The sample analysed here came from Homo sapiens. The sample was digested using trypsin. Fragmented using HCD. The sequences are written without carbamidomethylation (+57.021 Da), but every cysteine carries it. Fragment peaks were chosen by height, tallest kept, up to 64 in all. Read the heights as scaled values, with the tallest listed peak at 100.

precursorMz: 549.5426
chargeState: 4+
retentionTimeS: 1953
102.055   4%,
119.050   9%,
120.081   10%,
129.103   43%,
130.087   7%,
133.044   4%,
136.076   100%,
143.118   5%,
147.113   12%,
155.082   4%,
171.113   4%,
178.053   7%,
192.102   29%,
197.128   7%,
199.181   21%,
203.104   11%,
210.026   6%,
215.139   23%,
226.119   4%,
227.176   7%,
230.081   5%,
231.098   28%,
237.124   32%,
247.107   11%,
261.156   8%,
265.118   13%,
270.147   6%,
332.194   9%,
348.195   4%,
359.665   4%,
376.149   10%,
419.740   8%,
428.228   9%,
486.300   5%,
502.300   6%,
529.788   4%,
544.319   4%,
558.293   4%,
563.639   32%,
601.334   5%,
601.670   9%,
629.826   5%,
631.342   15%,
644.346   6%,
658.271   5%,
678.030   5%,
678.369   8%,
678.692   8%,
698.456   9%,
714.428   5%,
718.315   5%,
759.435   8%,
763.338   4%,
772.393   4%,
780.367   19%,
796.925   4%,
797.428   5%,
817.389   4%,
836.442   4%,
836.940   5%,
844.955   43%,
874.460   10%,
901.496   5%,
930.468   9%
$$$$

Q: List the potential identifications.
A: YTELPYGREDVLKEAVANK [0.99]

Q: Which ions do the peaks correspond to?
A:
  136.076 Y immonium
  844.955 y(15)++
  129.103 y(1)-H2O
  563.639 y(15)+++
  237.124 a(2)
  231.098 int. TE
  631.342 y(6)
  265.118 b(2)
  147.113 y(1)
  203.104 int. TE-CO
  247.107 b(2)-H2O
  376.149 b(3)-H2O
  332.194 y(3)
  601.670 y(16)+++ 13C
  261.156 y(2)
  678.369 y(18)+++ 13C
  759.435 y(7)
  130.087 y(1)-NH3
  644.346 y(17)+++
  502.300 y(5)
  836.940 y(15)-NH3++ 13C
  678.030 y(18)+++
  601.334 y(16)+++
  718.315 int. PYGRED
  901.496 y(16)++
  486.300 y(9)++
  143.118 int. AV-CO
  836.442 y(15)-NH3++
  171.113 int. AV
  102.055 E immonium

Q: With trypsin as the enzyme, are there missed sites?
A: The enzyme failed to cut after R8 and K13, giving a count of 2.

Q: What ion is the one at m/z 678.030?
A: The peak at m/z 678.030 comes from y(18)+++, that is, the last 18 residues (TELPYGREDVLKEAVANK), charge 3+.